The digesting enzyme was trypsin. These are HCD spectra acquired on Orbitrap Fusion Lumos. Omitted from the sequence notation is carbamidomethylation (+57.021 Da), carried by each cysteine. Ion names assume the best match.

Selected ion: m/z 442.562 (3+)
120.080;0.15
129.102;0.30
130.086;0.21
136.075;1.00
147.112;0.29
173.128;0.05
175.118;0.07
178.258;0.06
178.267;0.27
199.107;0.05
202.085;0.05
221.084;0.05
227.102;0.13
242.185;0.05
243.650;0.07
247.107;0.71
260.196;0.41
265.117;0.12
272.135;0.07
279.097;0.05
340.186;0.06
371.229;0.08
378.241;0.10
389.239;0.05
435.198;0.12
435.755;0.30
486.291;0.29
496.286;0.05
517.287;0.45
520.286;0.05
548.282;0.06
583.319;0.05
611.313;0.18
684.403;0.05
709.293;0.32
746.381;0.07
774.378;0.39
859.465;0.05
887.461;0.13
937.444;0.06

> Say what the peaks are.
147.112 [y1 +K]; 260.196 [y2 +L]; 389.239 [y3 +E]; 486.291 [y4 +P]; 243.650 [y4^2+]; 378.241 [y6^2+ +RL]; 435.755 [y7^2+ +D]; 517.287 [y8^2+ +Y]; 937.444 [b7]; 129.102 [y1-H2O]; 130.086 [y1-NH3]; 242.185 [y2-H2O]; 371.229 [y3-H2O]; 709.293 [b5-H2O]; 265.117 [a2]; 199.107 [PE-CO internal]; 227.102 [PE internal]; 272.135 [DR internal]; 279.097 [YD internal]; 340.186 [LPE internal]; 435.198 [YDR internal]; 496.286 [RLPE internal]; 548.282 [YDRL internal]; 136.075 [imm. Y]

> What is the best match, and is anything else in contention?
EYYDRLPELK - 99%

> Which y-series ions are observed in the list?
y1, y2, y3, y4, y6, y7 and y8.

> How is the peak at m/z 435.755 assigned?
The peak at m/z 435.755 is assigned to y7^2+, which represents the last 7 residues (DRLPELK), charge 2+.